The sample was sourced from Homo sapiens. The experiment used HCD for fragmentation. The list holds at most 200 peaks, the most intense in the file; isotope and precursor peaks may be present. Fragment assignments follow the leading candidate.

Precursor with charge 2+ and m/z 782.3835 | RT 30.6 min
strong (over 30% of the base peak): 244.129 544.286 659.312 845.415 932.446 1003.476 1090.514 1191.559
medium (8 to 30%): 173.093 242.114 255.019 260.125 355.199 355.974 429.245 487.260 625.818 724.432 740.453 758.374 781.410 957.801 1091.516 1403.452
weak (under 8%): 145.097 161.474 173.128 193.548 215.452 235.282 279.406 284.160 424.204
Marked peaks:
| m/z | ion |
|---|---|
| 932.446 | y_9 |
| 1191.559 | y_12 |
| 544.286 | y_5 |
| 1090.514 | y_11 |
| 1003.476 | y_10 |
| 659.312 | y_6 |
| 845.415 | y_8 |
| 244.129 | y_2 |
| 242.114 | b_3-H2O |
| 260.125 | b_3 |
| 173.093 | b_2 |
| 758.374 | y_7 |
| 355.199 | b_4-H2O |
| 1091.516 | y_11 iso1 |
| 487.260 | y_4 |
| 145.097 | a_2 |
Proposed peptides:
* TASLTSASSVDGSRPQ (very strong, 99%)
Molecular formula: C62H106N20O27
Theoretical neutral mass: 1562.7536 Da
Explained intensity: 81%
Backbone bonds with an ion: 12 of 15
From protein: Protein NDRG4 (NDRG4, Q9ULP0)
Location: 315-330
Order not fixed by the main ion series: T1-A2, S13-R14, P15-Q16